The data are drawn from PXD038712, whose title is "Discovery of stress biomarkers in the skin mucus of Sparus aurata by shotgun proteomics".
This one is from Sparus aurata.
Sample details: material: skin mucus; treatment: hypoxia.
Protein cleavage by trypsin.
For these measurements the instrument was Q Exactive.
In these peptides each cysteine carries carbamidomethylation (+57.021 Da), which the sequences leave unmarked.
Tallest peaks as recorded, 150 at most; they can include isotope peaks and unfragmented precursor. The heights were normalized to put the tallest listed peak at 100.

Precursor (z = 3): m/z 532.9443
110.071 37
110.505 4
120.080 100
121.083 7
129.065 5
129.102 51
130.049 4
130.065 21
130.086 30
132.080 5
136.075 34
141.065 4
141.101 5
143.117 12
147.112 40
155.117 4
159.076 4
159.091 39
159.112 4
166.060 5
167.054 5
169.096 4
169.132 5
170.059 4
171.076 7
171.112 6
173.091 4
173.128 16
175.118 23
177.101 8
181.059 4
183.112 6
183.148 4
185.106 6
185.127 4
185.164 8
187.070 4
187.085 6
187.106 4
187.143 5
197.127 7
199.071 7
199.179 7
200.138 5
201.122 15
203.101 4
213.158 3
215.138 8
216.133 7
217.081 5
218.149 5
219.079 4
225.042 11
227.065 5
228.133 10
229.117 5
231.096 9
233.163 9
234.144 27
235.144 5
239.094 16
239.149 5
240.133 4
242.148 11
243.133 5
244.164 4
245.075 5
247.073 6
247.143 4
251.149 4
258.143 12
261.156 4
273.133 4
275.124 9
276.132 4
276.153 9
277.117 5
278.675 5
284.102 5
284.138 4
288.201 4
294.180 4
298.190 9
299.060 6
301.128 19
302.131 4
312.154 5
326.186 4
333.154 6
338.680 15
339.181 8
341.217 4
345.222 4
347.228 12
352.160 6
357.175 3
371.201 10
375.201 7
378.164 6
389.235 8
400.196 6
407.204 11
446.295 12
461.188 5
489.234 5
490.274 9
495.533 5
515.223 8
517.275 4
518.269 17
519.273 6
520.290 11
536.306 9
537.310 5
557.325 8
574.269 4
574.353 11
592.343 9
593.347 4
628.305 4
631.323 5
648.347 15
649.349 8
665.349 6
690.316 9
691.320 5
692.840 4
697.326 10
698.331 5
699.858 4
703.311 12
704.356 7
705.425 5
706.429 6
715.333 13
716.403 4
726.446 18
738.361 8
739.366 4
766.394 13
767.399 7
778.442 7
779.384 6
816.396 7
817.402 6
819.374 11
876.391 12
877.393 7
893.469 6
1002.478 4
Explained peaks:
b2-NH3++	120.080
y1-H2O	129.102
y1-NH3	130.086
y1	147.112
immonium W	159.091
b3-H2O++	177.101
y4-NH3++	215.138
y2-H2O	216.133
y2	234.144
b2-NH3	239.149
y5-H2O++	278.675
int GFQ	333.154
int QVI	341.217
y3	347.228
b3	371.201
int FQV	375.201
y4	446.295
a4	490.274
b4	518.269
b4 isotope	519.273
y5-NH3	557.325
y5	574.353
y7	778.442
b6	819.374
b7	876.391
b7 isotope	877.393
y8	893.469
Top candidate: VRDFWDGFQVISK (confidence 99%)
Monoisotopic mass: 1595.8096 Da | Explained intensity: 34% | Cleavages seen: 10 of 12 | Species: Sparus aurata | Observed mass: 1595.811 Da | Order not shown by the fragments: V1-D3
Probably mixed in: HHGELELMQIMTR, 3+, precursor 532.26. Ions: y1 175.118, b2 275.124, y3 407.204, b4 461.188, y4 520.290, b5 574.269, y5 648.347, b6 703.311, y6 779.384, b7 816.396